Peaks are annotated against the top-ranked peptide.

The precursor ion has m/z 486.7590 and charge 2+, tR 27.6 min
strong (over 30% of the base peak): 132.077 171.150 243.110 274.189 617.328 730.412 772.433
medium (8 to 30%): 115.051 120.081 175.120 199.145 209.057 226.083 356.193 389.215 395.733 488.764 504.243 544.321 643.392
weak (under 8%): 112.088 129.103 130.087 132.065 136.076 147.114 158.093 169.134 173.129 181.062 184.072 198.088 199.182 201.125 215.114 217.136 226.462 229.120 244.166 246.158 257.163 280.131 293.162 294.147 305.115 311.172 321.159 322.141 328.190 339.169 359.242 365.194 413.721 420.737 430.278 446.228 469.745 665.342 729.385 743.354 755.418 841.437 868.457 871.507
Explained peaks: 175.120 y1; 274.189 y2; 389.215 y3; 504.243 y4; 617.328 y5; 730.412 y6; 243.110 b2; 356.193 b3; 158.093 y1-NH3; 257.163 y2-NH3; 841.437 y7-NH3; 420.737 y7-H2O²⁺; 226.083 b2-NH3; 339.169 b3-NH3; 215.114 a2; 201.125 internal-ID-CO; 229.120 internal-ID; 112.088 immonium R-NH3
Top candidate: NQLIDDVR (0.99)
Modified residues: none
Molecular formula: C40H69N13O15
Theoretical neutral mass: 971.5036 Da
Share of listed intensity explained: 51%
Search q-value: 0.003
Observed mass: 971.503 Da
Order not fixed by the main ion series: N1-Q2

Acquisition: Enzyme used for proteolysis: trypsin. Fragmentation type: HCD.